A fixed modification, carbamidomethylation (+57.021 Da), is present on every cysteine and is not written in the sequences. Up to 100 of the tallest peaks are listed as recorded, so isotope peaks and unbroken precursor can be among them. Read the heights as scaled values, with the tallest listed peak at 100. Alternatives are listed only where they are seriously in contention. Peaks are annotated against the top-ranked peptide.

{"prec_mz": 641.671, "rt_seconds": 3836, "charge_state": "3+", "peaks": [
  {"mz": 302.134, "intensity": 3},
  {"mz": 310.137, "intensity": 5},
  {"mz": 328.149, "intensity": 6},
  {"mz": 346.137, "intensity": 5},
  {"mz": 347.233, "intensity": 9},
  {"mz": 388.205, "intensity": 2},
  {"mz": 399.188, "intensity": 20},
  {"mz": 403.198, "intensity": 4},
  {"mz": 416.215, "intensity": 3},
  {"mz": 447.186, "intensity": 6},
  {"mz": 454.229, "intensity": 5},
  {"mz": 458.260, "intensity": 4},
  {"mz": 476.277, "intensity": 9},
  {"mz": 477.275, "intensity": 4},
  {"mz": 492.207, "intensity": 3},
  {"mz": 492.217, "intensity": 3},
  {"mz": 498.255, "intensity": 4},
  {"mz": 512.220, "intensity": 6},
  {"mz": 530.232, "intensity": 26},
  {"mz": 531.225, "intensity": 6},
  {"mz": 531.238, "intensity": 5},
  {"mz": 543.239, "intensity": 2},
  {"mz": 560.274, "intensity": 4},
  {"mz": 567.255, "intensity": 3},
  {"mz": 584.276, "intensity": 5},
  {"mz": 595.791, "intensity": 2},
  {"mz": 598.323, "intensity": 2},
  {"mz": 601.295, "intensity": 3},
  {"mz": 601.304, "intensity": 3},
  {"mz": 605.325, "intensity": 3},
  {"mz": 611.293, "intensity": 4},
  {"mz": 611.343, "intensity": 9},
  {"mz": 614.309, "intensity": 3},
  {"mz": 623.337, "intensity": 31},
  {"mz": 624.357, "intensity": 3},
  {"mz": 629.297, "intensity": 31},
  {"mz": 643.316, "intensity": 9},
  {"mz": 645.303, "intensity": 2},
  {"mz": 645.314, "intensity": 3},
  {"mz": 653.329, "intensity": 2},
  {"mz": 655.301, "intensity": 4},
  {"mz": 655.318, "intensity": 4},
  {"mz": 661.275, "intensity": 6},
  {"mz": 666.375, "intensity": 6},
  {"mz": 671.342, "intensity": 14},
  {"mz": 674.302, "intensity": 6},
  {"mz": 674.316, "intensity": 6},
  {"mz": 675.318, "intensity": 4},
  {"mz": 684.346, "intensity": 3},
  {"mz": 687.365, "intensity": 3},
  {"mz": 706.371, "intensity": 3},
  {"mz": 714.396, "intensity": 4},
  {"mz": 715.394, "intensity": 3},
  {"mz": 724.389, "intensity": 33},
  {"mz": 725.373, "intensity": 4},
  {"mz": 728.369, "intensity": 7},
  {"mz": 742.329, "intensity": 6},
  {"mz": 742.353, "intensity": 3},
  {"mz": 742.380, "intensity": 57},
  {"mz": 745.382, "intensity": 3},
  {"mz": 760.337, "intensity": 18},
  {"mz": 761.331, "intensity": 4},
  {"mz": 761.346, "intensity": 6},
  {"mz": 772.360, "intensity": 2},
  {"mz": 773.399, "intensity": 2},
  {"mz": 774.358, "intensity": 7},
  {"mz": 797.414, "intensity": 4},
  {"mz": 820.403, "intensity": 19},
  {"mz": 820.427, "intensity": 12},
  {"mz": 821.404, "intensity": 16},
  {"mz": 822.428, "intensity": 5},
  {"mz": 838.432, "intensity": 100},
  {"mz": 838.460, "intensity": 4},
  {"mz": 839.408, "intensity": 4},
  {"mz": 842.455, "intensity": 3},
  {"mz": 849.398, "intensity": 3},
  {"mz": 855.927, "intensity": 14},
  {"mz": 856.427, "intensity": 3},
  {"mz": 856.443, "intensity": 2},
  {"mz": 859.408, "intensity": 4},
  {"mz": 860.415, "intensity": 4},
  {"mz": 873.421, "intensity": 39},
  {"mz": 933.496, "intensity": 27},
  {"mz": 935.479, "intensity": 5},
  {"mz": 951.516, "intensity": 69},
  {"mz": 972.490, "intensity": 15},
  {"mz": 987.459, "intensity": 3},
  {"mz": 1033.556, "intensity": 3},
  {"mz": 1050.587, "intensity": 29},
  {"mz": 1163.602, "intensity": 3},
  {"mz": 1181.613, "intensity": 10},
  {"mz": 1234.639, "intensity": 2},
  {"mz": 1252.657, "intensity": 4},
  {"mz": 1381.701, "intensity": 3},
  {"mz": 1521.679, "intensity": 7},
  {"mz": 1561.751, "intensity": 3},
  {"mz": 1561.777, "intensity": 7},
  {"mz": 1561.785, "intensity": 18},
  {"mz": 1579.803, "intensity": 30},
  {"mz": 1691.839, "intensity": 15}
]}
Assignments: 347.233 [y3] | 476.277 [y4] | 623.337 [y5] | 724.389 [y6] | 838.432 [y7] | 951.516 [y8] | 1050.587 [y9] | 1181.613 [y10] | 1252.657 [y11] | 1381.701 [y12] | 1579.803 [y14] | 855.927 [y15++] | 671.342 [b6] | 742.380 [b7] | 873.421 [b8] | 972.490 [b9] | 458.260 [y4-H2O] | 605.325 [y5-H2O] | 706.371 [y6-H2O] | 820.427 [y7-H2O] | 933.496 [y8-H2O] | 1033.556 [y9-NH3] | 1163.602 [y10-H2O] | 1234.639 [y11-H2O] | 1561.785 [y14-H2O] | 653.329 [b6-H2O] | 302.134 [int. TEA] | 310.137 [int. PTE-H2O] | 328.149 [int. PTE] | 399.188 [int. PTEA] | 492.207 [int. NTFE] | 530.232 [int. PTEAM] | 629.297 [int. PTEAMV] | 531.238 [int. PTEAM 13C] | 856.427 [y15++ 13C]
What it could be:
* VIMPTEAMVLNTFESIK	very high
Mods: none
Calculated monoisotopic mass: 1921.9893 Da
Share of listed intensity explained: 67%
Bonds covered: 12 of 16
Source protein: Insulinase family protein (D1632_06190, A0A3M7L9I9)
Protein's organism: Chryseobacterium nematophagum
Observed mass: 1921.991 Da
Stretches of unproven order: V1-I2, P4-T5, S15-K17

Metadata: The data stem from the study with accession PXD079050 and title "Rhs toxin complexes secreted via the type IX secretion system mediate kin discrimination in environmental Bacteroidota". The origin of the sample is Chryseobacterium nematophagum. Sample details: material: culture supernatant (secreted proteins); time: overnight culture; extract: TCA precipitation. Protease used: trypsin. Run on timsTOF HT.